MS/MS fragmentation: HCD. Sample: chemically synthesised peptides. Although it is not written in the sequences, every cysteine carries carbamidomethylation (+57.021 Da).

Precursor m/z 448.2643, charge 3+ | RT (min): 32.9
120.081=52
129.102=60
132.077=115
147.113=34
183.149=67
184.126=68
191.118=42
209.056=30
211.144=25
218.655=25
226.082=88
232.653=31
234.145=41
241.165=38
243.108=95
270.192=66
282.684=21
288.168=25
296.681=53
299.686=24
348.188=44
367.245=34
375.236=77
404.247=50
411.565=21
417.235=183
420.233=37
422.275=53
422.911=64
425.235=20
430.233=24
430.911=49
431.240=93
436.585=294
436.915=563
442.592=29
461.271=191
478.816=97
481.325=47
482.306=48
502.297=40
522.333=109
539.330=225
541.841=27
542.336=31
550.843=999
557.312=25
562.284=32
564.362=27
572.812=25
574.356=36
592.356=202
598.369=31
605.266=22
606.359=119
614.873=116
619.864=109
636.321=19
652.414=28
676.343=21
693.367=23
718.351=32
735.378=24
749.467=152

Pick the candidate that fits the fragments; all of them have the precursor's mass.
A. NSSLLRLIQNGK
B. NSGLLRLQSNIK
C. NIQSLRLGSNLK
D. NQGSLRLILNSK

Best fit: D
Matched fragment ions of the b and y series: 2 for A, 3 for B, 3 for C and 11 for D.

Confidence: 0.99
Assignments: 129.102 y1-H2O, 147.113 y1, 226.082 b2-NH3, 234.145 y2, 243.108 b2, 348.188 y3, 422.275 y7^2+, 442.592 p-NH3^3+, 461.271 y4, 478.816 y8^2+, 522.333 y9^2+, 541.841 y10-H2O^2+, 550.843 y10^2+, 574.356 y5, 606.359 y11-NH3^2+, 614.873 y11^2+